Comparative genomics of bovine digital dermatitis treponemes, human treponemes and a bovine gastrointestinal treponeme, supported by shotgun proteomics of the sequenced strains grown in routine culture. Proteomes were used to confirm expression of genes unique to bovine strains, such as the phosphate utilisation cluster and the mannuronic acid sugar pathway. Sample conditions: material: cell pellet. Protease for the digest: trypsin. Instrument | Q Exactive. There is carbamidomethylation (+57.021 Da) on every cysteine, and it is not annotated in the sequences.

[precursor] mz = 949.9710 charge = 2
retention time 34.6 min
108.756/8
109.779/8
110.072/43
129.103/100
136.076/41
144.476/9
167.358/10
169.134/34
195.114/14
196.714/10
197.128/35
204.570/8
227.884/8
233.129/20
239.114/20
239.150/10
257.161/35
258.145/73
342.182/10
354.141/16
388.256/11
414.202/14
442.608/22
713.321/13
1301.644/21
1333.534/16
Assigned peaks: {"y3+ +IQK": 388.256, "y11+": 1301.644, "b2+ +VP": 197.128, "b6+": 713.321, "y1-H2O+": 129.103, "y2-H2O+": 257.161, "y2-NH3+": 258.145, "b3-H2O+": 342.182, "a2+": 169.134, "internal-TH": 239.114, "internal-THD": 354.141, "H immonium": 110.072, "Y immonium": 136.076}
ID: VPYTHDGFYSTDKIQK (confidence 90%)
PTMs: none
Molecular formula: C87H127N21O27
Theoretical neutral mass: 1897.9210 Da
Intensity explained: 74%
Neutral mass: 1897.927 Da
Order taken from the database: V1-P2, Y3-H5, G7-K13, I14-K16